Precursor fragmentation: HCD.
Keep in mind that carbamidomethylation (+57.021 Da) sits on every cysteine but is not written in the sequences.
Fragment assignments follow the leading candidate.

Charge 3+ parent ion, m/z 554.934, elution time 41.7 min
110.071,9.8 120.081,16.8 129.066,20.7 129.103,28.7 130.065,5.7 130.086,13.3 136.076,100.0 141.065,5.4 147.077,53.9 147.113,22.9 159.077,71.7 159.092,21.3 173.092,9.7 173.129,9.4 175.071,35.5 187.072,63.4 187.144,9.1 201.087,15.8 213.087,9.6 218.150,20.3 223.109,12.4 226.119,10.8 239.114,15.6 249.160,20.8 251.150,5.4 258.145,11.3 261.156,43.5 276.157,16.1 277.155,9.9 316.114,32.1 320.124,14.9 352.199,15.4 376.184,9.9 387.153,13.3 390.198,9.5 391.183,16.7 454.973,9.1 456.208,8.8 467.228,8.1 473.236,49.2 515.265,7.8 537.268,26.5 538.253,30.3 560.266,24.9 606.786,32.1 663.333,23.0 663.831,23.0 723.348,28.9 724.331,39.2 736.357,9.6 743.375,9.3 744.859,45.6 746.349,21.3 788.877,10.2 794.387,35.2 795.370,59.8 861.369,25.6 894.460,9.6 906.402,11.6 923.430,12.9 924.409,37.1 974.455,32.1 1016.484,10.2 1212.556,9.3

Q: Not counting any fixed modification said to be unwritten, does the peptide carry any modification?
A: No, nothing to report.

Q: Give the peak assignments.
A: 147.11 y1, 261.16 y2, 376.18 y3, 473.24 y4, 560.27 y5, 746.35 y6, 861.37 y7, 974.46 y8, 1212.56 y10, 606.79 y10++, 663.33 y11++, 744.86 y12++, 175.07 b2, 129.10 y1-H2O, 130.09 y1-NH3, 456.21 y4-NH3, 320.12 b3-H2O, 147.08 a2, 213.09 internal PD, 239.11 internal TH, 249.16 internal YI-CO, 251.15 internal HL, 277.16 internal YI, 352.20 internal ITH, 467.23 internal THLD, 515.27 internal YITH, 110.07 imm(H), 136.08 imm(Y), 159.09 imm(W), 663.83 y11++ iso1

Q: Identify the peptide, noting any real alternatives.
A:
* SSYITHLDWSPDNK (90%)